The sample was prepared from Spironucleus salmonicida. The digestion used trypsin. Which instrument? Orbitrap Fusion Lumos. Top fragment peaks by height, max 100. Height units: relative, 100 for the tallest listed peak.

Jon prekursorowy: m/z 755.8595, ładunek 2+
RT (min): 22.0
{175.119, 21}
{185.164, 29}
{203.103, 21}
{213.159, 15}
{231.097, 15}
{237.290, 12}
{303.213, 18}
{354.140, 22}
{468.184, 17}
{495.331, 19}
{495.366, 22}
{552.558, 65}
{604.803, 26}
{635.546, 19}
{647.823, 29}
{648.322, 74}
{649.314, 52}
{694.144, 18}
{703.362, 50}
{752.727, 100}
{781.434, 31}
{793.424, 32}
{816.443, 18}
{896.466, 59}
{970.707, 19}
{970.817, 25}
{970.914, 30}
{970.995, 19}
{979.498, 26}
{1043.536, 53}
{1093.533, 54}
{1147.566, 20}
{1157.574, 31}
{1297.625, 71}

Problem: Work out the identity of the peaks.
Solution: y1 = 175.119, y2 = 303.213, y6 = 781.434, y7 = 896.466, y8 = 1043.536, y9 = 1157.574, y10++ = 647.823, b3 = 354.140, b4 = 468.184

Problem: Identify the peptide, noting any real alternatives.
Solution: TDHNFDLMYAKR
Confidence in the match: secure, 99%
Alternatives: none in contention

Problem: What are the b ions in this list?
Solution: b3 and b4.